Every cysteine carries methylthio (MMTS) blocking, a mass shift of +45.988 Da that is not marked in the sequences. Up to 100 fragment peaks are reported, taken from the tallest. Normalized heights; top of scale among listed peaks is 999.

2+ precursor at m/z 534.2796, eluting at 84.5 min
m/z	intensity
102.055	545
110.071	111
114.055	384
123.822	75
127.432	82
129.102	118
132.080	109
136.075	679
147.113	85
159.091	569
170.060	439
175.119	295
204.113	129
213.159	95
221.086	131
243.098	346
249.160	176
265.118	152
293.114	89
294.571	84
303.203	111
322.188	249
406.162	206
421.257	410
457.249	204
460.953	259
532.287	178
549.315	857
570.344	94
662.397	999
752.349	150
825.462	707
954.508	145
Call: [Acetyl]-AEYLQVFR
How sure: 99%
Theoretical neutral mass: 1066.5447 Da | Precursor error: -0.1 ppm | Intensity explained: 67% | Backbone bonds with an ion: 7 of 7 | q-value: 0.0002 | Neutral mass: 1066.545 Da | Order not shown by the fragments: none
Fragment assignments:
175.12: y1
322.19: y2
421.26: y3
549.32: y4
662.40: y5
825.46: y6
954.51: y7
114.06: b1
243.10: b2
406.16: b3
532.29: y4-NH3
265.12: int(EY-CO)
293.11: int(EY)
102.06: Imm-E
136.08: Imm-Y

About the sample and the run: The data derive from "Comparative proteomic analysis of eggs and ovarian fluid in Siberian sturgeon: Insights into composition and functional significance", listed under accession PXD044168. The sample was prepared from Acipenser baerii. Comparative proteomic study of eggs and ovarian fluid collected from the same five hormonally stimulated Siberian sturgeon females in the spawning season. The aim was to characterise the protein composition of both materials and identify differentially abundant proteins and their functions. The sample was digested using trypsin. Instrument = Orbitrap Exploris 480.